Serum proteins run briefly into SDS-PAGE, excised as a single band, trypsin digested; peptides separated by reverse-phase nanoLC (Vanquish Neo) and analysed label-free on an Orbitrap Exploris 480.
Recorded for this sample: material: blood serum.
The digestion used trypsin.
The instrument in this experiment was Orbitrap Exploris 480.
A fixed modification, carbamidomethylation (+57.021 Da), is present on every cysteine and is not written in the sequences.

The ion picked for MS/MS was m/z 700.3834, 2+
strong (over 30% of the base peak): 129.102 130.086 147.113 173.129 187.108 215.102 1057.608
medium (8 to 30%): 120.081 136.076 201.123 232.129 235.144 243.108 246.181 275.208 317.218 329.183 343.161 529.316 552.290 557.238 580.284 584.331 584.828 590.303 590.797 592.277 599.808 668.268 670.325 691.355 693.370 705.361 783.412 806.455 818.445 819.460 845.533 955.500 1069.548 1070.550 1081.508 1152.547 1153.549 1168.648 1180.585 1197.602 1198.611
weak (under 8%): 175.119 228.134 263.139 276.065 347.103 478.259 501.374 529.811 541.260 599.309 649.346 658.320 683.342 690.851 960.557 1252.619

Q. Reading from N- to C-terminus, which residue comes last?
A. Lysine, K.

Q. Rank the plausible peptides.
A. DVQPDMNVLLKK
Probability: 0.99

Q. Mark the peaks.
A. 1057.608 y9 | 187.108 a2 | 147.113 y1 | 129.102 y1-H2O | 130.086 y1-NH3 | 215.102 b2 | 584.828 y10-NH3^2 | 584.331 y10-H2O^2 | 275.208 y2 | 343.161 b3 | 670.325 int(PDMNVL) | 557.238 int(PDMNV) | 668.268 b6-H2O | 845.533 y7 | 1168.648 y10-NH3 | 501.374 y4 | 960.557 y8

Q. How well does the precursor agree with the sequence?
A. Calculation gives m/z 700.3843, hence an error of -1.3 ppm.

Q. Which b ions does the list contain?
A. b2 and b3.

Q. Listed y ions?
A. y1, y2, y4, y7, y8 and y9.